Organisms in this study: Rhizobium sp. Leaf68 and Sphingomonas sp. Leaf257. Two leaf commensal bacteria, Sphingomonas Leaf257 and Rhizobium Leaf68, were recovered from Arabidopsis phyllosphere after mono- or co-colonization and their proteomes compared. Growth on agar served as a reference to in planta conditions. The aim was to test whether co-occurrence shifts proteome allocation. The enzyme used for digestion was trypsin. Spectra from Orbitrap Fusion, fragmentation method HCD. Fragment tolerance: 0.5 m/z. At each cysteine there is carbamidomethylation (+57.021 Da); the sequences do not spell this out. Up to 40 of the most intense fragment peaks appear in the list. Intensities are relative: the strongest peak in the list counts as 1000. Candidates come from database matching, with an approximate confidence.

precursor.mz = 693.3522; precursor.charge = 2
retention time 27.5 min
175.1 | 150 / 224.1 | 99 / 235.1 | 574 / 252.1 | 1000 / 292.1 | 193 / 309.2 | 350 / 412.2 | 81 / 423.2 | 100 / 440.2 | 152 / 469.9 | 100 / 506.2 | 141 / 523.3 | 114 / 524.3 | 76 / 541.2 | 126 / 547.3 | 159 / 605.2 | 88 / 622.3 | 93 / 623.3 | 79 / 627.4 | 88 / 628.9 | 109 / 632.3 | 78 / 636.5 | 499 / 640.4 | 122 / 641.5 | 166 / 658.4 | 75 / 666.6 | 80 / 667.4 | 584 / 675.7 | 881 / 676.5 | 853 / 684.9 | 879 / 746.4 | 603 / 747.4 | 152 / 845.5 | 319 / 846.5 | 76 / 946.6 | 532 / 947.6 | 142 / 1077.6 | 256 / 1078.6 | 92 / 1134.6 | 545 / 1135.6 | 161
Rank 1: NHGMTVAQSTALR (99%)
Modified residues: none
Chemical formula: C56H96N20O19S
Theoretical neutral mass: 1384.6881 Da
Backbone bonds with an ion: 8 of 12
From protein: Large ribosomal subunit protein uL10 (rplJ, A0A147J6J5)
Observed mass: 1384.690 Da
Order taken from the database: A7-Q8, S9-L12
Explained peaks: 252.1 b_2 | 746.4 y_7 | 235.1 b_2-NH3 | 1134.6 y_11 | 946.6 y_9 | 636.5 y_12^2 | 309.2 b_3 | 845.5 y_8 | 1077.6 y_10 | 292.1 b_3-NH3 | 1135.6 y_11 13C | 547.3 y_5 | 747.4 y_7 13C | 440.2 b_4 | 175.1 y_1 | 947.6 y_9 13C | 541.2 b_5 | 640.4 b_6 | 523.3 b_5-H2O | 423.2 b_4-NH3 | 224.1 a_2 | 622.3 b_6-H2O | 1078.6 y_10 13C | 627.4 y_12-H2O^2 | 412.2 a_4 | 846.5 y_8 13C | 658.4 y_6-NH3